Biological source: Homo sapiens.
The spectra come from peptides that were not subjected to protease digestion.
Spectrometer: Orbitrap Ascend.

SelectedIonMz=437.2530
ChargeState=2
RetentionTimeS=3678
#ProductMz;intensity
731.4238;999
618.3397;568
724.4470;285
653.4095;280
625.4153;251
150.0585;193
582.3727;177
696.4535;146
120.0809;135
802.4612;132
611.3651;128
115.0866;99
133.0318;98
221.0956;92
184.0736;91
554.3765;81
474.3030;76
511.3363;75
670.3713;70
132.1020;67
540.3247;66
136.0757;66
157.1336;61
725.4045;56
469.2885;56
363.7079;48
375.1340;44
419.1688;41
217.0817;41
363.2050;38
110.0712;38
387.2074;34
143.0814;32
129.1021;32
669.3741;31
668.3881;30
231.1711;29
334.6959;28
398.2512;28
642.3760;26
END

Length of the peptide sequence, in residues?
A total of 9 residues.

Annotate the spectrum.
y(1) +M at 150.0585; y(2) +A at 221.0956; y(6) at 618.3397; y(7) +L at 731.4238; y(8) +A at 802.4612; b(2) +AA at 143.0814; b(5) +LGR at 469.2885; b(6) +A at 540.3247; b(7) +L at 653.4095; b(8) +A at 724.4470; y(4)-H2O at 387.2074; a(2) at 115.0866; a(7) at 625.4153; a(8) at 696.4535; ALGR internal at 398.2512

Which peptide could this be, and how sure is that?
{"AALGRALAM": "near certain"}